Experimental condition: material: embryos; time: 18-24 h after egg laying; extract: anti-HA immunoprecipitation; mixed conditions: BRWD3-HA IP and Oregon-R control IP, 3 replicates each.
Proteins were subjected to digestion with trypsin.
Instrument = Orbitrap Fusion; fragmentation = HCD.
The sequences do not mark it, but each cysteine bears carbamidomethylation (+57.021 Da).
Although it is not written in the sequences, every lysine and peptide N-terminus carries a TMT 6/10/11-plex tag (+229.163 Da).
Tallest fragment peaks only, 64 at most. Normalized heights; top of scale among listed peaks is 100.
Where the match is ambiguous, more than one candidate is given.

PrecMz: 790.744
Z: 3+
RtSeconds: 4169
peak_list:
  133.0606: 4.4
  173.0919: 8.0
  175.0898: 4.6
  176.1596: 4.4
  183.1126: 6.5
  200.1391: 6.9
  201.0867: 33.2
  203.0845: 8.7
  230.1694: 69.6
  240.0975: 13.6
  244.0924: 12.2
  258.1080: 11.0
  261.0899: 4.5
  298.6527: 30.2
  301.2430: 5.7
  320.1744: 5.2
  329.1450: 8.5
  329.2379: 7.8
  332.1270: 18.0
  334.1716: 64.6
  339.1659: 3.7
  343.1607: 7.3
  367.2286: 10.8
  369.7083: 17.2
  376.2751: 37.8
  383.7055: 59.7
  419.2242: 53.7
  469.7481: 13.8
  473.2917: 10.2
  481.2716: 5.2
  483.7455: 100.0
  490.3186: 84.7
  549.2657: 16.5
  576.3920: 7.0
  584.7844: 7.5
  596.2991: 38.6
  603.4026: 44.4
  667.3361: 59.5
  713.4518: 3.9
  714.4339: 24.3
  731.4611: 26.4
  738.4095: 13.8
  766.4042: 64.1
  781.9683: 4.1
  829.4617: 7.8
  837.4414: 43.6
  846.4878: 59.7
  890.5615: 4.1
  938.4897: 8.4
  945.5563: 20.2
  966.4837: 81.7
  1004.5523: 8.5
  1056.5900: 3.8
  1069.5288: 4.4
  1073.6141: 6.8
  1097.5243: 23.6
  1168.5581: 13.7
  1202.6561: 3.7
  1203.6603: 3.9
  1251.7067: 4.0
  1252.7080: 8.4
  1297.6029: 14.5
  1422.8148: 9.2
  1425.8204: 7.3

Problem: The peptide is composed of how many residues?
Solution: 17 amino acid residues.

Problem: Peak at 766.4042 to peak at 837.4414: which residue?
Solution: The observed gap, 71.0372, agrees with the residue mass of alanine (A), 71.0371.

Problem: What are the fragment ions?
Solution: y(1)+ = 376.2751 | y(2)+ = 490.3186 | y(3)+ = 603.4026 | y(4)+ = 731.4611 | y(5)+ = 846.4878 | y(6)+ = 945.5563 | y(7)+ = 1073.6141 | y(8)+ = 1202.6561 | b(1)+ = 367.2286 | b(2)+ = 481.2716 | b(3)+ = 596.2991 | b(3)++ = 298.6527 | b(4)+ = 667.3361 | b(4)++ = 334.1716 | b(5)+ = 766.4042 | b(5)++ = 383.7055 | b(6)+ = 837.4414 | b(6)++ = 419.2242 | b(7)+ = 966.4837 | b(7)++ = 483.7455 | b(8)+ = 1097.5243 | b(8)++ = 549.2657 | b(9)+ = 1168.5581 | b(9)++ = 584.7844 | b(10)+ = 1297.6029 | y(2)-NH3+ = 473.2917 | y(4)-H2O+ = 713.4518 | y(4)-NH3+ = 714.4339 | y(5)-NH3+ = 829.4617 | y(7)-NH3+ = 1056.5900 | a(5)+ = 738.4095 | a(7)+ = 938.4897 | a(8)+ = 1069.5288 | int(AE-CO) = 173.0919 | int(MA-CO) = 175.0898 | int(AE) = 201.0867 | int(MA) = 203.0845 | int(EQ-H2O) = 240.0975 | int(DQ) = 244.0924 | int(EQ) = 258.1080 | int(EM) = 261.0899 | int(AEQ) = 329.1450 | int(AEM) = 332.1270 | int(QVD) = 343.1607 | intact tag = 230.1694 | y(8)+ iso1 = 1203.6603

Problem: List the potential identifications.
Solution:
- HNDAVAEMAEQVDQLNK [99%]

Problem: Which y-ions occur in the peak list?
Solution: y1, y2, y3, y4, y5, y6, y7 and y8.